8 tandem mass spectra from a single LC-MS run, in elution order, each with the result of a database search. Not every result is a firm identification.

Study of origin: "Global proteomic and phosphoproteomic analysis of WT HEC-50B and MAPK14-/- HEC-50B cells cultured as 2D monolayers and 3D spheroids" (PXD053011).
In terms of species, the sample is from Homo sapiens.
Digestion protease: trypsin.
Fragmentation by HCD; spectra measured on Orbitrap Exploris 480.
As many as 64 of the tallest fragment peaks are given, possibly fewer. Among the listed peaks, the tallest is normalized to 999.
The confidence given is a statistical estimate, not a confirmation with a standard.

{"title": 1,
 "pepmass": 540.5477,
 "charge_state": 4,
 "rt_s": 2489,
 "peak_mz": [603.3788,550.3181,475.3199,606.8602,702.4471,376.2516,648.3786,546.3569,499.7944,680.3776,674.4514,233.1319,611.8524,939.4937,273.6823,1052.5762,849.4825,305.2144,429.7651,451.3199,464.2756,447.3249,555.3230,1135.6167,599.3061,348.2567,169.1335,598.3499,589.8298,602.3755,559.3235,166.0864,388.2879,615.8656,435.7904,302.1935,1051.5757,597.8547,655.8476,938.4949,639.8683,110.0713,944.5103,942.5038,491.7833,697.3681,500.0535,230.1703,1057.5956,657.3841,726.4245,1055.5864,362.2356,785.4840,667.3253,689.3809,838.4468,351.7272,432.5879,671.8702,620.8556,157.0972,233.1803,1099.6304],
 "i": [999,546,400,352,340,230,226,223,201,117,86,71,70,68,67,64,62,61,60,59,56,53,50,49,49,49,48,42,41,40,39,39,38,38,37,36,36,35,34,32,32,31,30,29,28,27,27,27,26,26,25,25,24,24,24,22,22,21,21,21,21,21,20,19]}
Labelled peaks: {"451.32": "y(1) +K[TMTpro]", "429.77": "y(4) 2+ +HNR", "599.31": "y(7) 2+ +TAS[Phospho]", "655.85": "y(8) 2+ +I", "376.25": "b(1) +[TMTpro]-A", "475.32": "b(2) +V", "546.36": "b(3) +A", "603.38": "b(4) +G", "702.45": "b(5) +V", "849.48": "b(6) +M[Oxidation]", "464.28": "y(5)-H3PO4 2+", "499.79": "y(6)-H3PO4 2+", "1099.63": "y(7)-H3PO4", "550.32": "y(7)-H3PO4 2+", "606.86": "y(8)-H3PO4 2+", "680.38": "y(9)-H3PO4 2+", "785.48": "b(6)-CH4SO", "348.26": "a(1)", "447.32": "a(2)", "674.45": "a(5)", "157.10": "GV internal", "110.07": "imm H", "305.21": "intact tag"}
Assignment: [TMTpro]-AVAGVM[Oxidation]ITAS[Phospho]HNRK[TMTpro]
ID confidence: firm
Other possibilities: none in contention

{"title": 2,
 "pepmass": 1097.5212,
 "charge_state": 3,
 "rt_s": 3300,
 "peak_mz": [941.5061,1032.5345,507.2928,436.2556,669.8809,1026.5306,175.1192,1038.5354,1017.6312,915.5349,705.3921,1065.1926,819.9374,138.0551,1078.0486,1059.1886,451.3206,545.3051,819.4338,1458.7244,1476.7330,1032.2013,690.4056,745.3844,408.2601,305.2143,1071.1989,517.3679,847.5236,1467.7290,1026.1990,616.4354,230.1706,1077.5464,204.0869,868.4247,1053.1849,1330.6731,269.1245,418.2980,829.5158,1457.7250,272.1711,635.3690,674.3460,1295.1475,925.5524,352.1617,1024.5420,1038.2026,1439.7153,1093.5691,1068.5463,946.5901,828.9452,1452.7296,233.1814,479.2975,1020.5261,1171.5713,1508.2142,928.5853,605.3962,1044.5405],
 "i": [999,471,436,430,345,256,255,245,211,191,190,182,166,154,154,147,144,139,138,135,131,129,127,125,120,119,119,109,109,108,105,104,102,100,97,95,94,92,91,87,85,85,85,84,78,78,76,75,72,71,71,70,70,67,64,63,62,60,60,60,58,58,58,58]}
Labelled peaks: {"175.12": "y(1) +R", "545.31": "y(4) +QIE", "674.35": "y(5) +E", "745.38": "y(6) +A", "941.51": "y(8) +PV", "436.26": "b(1) +[TMTpro]-M", "507.29": "b(2) +A", "705.39": "b(4) +PT", "915.53": "b(6) +PI", "635.37": "b(9) 2+ +PTR", "868.42": "b(13) 2+", "1024.54": "y(9)-H3PO4", "1457.73": "y(14)-H3PO4", "669.88": "b(10)-H3PO4 2+", "819.43": "b(13)-H3PO4 2+", "408.26": "a(1)", "479.30": "a(2)", "305.21": "intact tag", "819.94": "b(13)-H3PO4 2+ iso1", "1458.72": "y(14)-H3PO4 iso1"}
Assignment: [TMTpro]-MAPTPIPTRS[Phospho]PSDSSTAST[Phospho]PVAEQIER
ID confidence: fair
Other possibilities: [TMTpro]-MAPTPIPTRS[Phospho]PSDSSTAS[Phospho]TPVAEQIER [speculative]
These differ only in where the modification sits.

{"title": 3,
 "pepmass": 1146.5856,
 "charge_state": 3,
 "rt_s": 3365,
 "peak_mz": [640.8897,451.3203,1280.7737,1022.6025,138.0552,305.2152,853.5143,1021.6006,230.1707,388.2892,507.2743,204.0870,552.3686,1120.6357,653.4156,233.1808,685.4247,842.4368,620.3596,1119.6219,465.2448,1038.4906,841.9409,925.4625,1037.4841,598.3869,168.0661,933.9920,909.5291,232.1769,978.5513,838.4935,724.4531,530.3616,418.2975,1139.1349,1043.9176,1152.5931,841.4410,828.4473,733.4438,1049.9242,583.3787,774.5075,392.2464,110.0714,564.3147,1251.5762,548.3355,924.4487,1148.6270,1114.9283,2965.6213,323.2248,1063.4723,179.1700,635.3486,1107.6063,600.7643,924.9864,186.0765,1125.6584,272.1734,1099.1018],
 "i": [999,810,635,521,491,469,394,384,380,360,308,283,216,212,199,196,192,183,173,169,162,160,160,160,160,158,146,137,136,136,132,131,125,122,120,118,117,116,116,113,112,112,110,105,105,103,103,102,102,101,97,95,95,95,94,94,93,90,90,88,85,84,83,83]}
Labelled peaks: {"451.32": "y(1) +K[TMTpro]", "598.39": "y(2) +F", "685.42": "y(3) +S", "853.51": "y(5) +PA", "1021.60": "y(7) +PA", "1152.59": "y(16) 2+", "465.24": "b(1) +[TMTpro]-C[Carbamidomethyl]", "564.31": "b(2) +V", "635.35": "b(3) +A", "1037.48": "b(6) +C[Carbamidomethyl]QN", "841.44": "b(9) 2+ +PDK[TMTpro]", "305.22": "intact tag", "841.94": "b(9) 2+ iso1", "842.44": "b(9) 2+ iso2", "1038.49": "b(6) iso1"}
Assignment: [TMTpro]-C[Carbamidomethyl]VAC[Carbamidomethyl]QNPDK[TMTpro]PS[Phospho]PSTSVPAPASFK[TMTpro]
ID confidence: tentative
Other possibilities: [TMTpro]-C[Carbamidomethyl]VAC[Carbamidomethyl]QNPDK[TMTpro]PSPSTS[Phospho]VPAPASFK[TMTpro] [speculative]; [TMTpro]-C[Carbamidomethyl]VAC[Carbamidomethyl]QNPDK[TMTpro]PSPS[Phospho]TSVPAPASFK[TMTpro] [speculative]; [TMTpro]-C[Carbamidomethyl]VAC[Carbamidomethyl]QNPDK[TMTpro]PSPST[Phospho]SVPAPASFK[TMTpro] [speculative]
These differ only in where the modification sits.

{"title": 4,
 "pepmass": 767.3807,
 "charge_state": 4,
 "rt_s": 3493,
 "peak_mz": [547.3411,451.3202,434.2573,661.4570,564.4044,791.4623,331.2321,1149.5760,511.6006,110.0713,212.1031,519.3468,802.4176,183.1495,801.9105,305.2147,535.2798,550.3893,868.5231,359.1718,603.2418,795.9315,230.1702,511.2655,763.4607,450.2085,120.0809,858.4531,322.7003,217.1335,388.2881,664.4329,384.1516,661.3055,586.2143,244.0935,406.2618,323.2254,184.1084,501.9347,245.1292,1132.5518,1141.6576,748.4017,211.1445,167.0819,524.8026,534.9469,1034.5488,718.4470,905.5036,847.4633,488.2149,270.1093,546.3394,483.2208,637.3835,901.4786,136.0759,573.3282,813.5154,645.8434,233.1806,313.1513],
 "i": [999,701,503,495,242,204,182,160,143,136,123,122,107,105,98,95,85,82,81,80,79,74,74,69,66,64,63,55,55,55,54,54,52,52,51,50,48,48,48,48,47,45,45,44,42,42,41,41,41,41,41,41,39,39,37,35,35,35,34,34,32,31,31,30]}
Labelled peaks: {"451.32": "y(1) +K[TMTpro]", "564.40": "y(2) +L", "661.46": "y(3) +P", "331.23": "y(3) 2+", "434.26": "b(1) +[TMTpro]-E", "547.34": "b(2) +I", "791.46": "b(4) +PF", "905.50": "b(5) +N", "1034.55": "b(6) +E", "1149.58": "b(7) +D", "1132.55": "b(7)-NH3", "406.26": "a(1)", "519.35": "a(2)", "183.15": "IP-CO internal", "184.11": "PN-CO internal", "211.14": "IP internal", "212.10": "PN internal", "217.13": "PF-CO internal", "244.09": "NE internal", "245.13": "PF internal", "313.15": "PNT internal", "359.17": "PFN internal", "450.21": "PNTH internal", "488.21": "PFNE internal", "603.24": "PFNED internal", "661.31": "PNPNTH internal", "110.07": "imm H", "120.08": "imm F", "305.21": "intact tag"}
Assignment: [TMTpro]-EIPFNEDPNPNTHSSGPST[Phospho]PLK[TMTpro]
ID confidence: speculative
Other possibilities: [TMTpro]-EIPFNEDPNPNTHSS[Phospho]GPSTPLK[TMTpro] [speculative]; [TMTpro]-EIPFNEDPNPNTHS[Phospho]SGPSTPLK[TMTpro] [speculative]; [TMTpro]-EIPFNEDPNPNTHSSGPS[Phospho]TPLK[TMTpro] [speculative]
These differ only in where the modification sits.

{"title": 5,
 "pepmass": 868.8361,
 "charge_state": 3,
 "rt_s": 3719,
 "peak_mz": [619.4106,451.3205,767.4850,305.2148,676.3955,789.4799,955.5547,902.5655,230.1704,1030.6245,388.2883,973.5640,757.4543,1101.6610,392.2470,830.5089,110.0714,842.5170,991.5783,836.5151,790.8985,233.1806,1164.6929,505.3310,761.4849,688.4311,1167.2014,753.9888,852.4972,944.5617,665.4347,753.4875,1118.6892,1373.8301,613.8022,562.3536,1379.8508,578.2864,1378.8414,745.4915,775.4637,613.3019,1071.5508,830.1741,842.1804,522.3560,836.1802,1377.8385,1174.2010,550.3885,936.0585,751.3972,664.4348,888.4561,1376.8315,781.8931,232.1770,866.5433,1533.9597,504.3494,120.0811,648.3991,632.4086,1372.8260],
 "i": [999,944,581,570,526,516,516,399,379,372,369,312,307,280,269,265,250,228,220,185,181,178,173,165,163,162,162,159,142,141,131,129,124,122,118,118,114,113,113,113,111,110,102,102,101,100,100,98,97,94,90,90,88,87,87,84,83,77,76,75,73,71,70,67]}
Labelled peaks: {"451.32": "y(1) +K[TMTpro]", "522.36": "y(2) +A", "619.41": "y(3) +P", "1071.55": "y(7)", "392.25": "b(1) +[TMTpro]-S", "505.33": "b(2) +L", "562.35": "b(3) +G", "676.40": "b(4) +N", "789.48": "b(5) +I", "902.57": "b(6) +L", "1030.62": "b(7) +Q", "1101.66": "b(8) +A", "1533.96": "b(9) +K[TMTpro]", "767.49": "b(9) 2+", "866.54": "b(11) 2+ +PT", "504.35": "y(2)-H2O", "688.43": "y(4)-H3PO4", "775.46": "y(5)-H3PO4", "973.56": "y(7)-H3PO4", "944.56": "b(13)-H3PO4 2+", "648.40": "a(4)", "761.48": "a(5)", "836.18": "p-H3PO4 3+", "632.41": "QAK[TMTpro] internal", "745.49": "LQAK[TMTpro] internal", "305.21": "intact tag", "836.52": "p-H3PO4 3+ iso1"}
Assignment: [TMTpro]-SLGNILQAK[TMTpro]PTSS[Phospho]PAK[TMTpro]
ID confidence: good
Other possibilities: none in contention

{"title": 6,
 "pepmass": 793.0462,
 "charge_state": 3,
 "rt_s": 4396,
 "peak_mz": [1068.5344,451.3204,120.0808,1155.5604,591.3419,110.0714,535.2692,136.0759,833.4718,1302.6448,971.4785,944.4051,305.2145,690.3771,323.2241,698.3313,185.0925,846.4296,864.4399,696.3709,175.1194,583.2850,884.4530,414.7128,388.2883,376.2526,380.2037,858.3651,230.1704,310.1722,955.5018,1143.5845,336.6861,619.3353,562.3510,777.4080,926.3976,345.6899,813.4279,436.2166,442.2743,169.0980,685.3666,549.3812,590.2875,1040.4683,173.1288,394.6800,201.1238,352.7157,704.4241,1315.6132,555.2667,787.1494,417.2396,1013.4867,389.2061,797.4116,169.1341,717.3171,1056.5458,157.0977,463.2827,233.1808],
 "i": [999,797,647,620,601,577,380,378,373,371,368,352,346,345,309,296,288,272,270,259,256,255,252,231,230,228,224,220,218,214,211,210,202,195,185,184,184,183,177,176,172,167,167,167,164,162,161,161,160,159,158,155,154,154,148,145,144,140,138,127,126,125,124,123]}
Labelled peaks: {"175.12": "y(1) +R", "436.22": "y(4) +SSS", "583.29": "y(5) +F", "696.37": "y(6) +L", "797.41": "y(7) +T", "884.45": "y(8) +S", "971.48": "y(9) +S", "1068.53": "y(10) +P", "1155.56": "y(11) +S", "1302.64": "y(12) +F", "463.28": "b(2) +[TMTpro]-SA", "717.32": "b(4) +S[Phospho]S", "619.34": "b(4)-H3PO4", "690.38": "b(5)-H3PO4", "777.41": "b(6)-H3PO4", "864.44": "b(7)-H3PO4", "944.41": "b(7)-H2O", "389.21": "SSTL internal", "120.08": "imm F", "305.21": "intact tag"}
Assignment: [TMTpro]-SAS[Phospho]SASSLFSPSSTLFSSSR
ID confidence: fair
Other possibilities: [TMTpro]-SASS[Phospho]ASSLFSPSSTLFSSSR [speculative]; [TMTpro]-S[Phospho]ASSASSLFSPSSTLFSSSR [speculative]
These differ only in where the modification sits.

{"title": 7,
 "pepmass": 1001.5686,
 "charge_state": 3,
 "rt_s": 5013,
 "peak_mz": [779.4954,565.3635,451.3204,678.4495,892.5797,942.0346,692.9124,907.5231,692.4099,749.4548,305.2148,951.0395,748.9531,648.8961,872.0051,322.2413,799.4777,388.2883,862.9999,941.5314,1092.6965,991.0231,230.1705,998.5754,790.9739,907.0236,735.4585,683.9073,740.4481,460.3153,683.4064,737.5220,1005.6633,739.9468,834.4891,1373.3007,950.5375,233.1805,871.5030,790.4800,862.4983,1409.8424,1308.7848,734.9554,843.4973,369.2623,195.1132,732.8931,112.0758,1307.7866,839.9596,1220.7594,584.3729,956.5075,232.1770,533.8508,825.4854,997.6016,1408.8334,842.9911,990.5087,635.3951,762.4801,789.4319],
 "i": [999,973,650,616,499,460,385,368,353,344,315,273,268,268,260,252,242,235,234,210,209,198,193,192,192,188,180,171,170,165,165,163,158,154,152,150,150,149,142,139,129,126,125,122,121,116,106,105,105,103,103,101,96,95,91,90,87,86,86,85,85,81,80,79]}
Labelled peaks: {"451.32": "y(1) +K[TMTpro]", "565.36": "y(2) +N", "678.45": "y(3) +L", "779.50": "y(4) +T", "892.58": "y(5) +L", "1005.66": "y(6) +L", "1092.70": "y(7) +S", "1220.76": "y(9) +GA", "1307.79": "y(10) +S", "1408.83": "y(11) +T", "737.52": "b(1) +[TMTpro]-K[TMTpro]", "369.26": "b(1) 2+", "460.32": "b(3)-H3PO4 2+", "533.85": "b(4)-H3PO4 2+", "584.37": "b(5)-H3PO4 2+", "648.90": "b(6)-H3PO4 2+", "692.41": "b(7)-H3PO4 2+", "732.89": "b(7)-NH3 2+", "748.95": "b(8)-H3PO4 2+", "789.43": "b(8)-NH3 2+", "799.48": "b(9)-H3PO4 2+", "839.96": "b(9)-NH3 2+", "842.99": "b(10)-H3PO4 2+", "871.50": "b(11)-H3PO4 2+", "907.02": "b(12)-H3PO4 2+", "950.54": "b(13)-H3PO4 2+", "305.21": "intact tag", "692.91": "b(7)-H3PO4 2+ iso1", "749.45": "b(8)-H3PO4 2+ iso1", "843.50": "b(10)-H3PO4 2+ iso1", "872.01": "b(11)-H3PO4 2+ iso1", "907.52": "b(12)-H3PO4 2+ iso1", "951.04": "b(13)-H3PO4 2+ iso1", "1308.78": "y(10) iso1", "1409.84": "y(11) iso1"}
Assignment: [TMTpro]-K[TMTpro]LS[Phospho]FTESLTSGASLLTLNK[TMTpro]
ID confidence: firm
Other possibilities: none in contention

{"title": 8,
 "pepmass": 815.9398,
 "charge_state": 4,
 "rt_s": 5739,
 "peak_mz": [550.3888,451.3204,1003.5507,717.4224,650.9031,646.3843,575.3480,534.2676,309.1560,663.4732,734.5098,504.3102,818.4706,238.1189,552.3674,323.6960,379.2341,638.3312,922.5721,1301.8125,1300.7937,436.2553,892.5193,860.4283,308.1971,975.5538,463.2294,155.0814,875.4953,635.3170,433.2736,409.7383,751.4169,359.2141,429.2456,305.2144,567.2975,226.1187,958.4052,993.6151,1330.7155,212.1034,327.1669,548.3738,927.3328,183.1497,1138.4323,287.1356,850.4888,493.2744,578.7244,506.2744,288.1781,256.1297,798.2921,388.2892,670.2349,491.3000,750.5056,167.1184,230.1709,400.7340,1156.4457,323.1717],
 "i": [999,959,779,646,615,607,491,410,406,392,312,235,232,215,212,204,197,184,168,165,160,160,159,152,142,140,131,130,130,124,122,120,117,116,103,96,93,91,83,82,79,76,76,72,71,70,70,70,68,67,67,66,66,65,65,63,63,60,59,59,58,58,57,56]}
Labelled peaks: {"451.32": "y(1) +K[TMTpro]", "550.39": "y(2) +V", "663.47": "y(3) +I", "734.51": "y(4) +A", "922.57": "y(6) +GM", "993.62": "y(7) +A", "1300.79": "y(10) +PPL", "650.90": "y(10) 2+", "433.27": "b(2) +[TMTpro]-GA", "504.31": "b(3) +A", "575.35": "b(4) +A", "646.38": "b(5) +A", "717.42": "b(6) +A", "818.47": "b(7) +T", "875.50": "b(8) +G", "1003.55": "b(9) +Q", "975.55": "a(9)", "155.08": "PG internal", "226.12": "QP internal", "238.12": "PGT-H2O internal", "256.13": "PGT internal", "287.14": "TGQ internal", "308.20": "PPL internal", "323.17": "PGAP internal", "327.17": "PGTA internal", "379.23": "APPL internal", "436.26": "PPLAG internal", "567.30": "PPLAGM internal", "305.21": "intact tag"}
Assignment: [TMTpro]-GAAAAATGQPGTAPAGT[Phospho]PGAPPLAGMAIVK[TMTpro]
ID confidence: fair
Other possibilities: [TMTpro]-GAAAAATGQPGT[Phospho]APAGTPGAPPLAGMAIVK[TMTpro] [speculative]
These differ only in where the modification sits.